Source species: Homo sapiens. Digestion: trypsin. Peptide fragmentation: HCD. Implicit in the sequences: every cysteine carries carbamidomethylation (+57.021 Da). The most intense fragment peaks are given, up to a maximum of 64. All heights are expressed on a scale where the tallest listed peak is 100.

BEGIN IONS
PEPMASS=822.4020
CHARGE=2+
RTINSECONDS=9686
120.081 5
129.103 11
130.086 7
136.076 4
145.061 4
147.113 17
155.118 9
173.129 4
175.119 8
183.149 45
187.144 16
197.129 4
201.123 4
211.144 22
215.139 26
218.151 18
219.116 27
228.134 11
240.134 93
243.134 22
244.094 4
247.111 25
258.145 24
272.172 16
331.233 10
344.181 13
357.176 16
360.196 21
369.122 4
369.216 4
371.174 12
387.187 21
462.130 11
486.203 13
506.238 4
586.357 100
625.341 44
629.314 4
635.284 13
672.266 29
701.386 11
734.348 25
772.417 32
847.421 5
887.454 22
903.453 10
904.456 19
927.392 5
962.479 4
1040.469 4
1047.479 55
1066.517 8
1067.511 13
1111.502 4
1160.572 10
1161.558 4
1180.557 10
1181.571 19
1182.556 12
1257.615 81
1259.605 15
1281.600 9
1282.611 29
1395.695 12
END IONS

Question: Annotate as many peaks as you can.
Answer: y1 at 147.113 | y2 at 218.151 | y3 at 331.233 | y6 at 586.357 | y7 at 701.386 | y8 at 772.417 | y9 at 887.454 | y10 at 1047.479 | y11 at 1160.572 | y12 at 1257.615 | y12^2 at 629.314 | b1 at 145.061 | b2 at 258.145 | b3 at 387.187 | y1-H2O at 129.103 | y1-NH3 at 130.086 | y2-NH3 at 201.123 | b2-H2O at 240.134 | int. PI-CO at 183.149 | int. PI at 211.144 | int. LE-CO at 215.139 | int. LE at 243.134 | int. PSAL at 369.216 | int. PIC at 371.174 | int. CDAD at 462.130 | int. PICD at 486.203 | int. PICDAD at 672.266

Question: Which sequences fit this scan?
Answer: (+43.01)-TLEPICDADPSALAK 0.99
Likely also present: M(+15.99)VLTNYMFPQQPR/2 at m/z 820.90, with y1 at 175.119 | b2 at 247.111 | y2 at 272.172 | b3 at 360.196 | y5 at 625.341 | y7 at 903.453 | y8 at 1066.517 | y9 at 1180.557 | y10 at 1281.600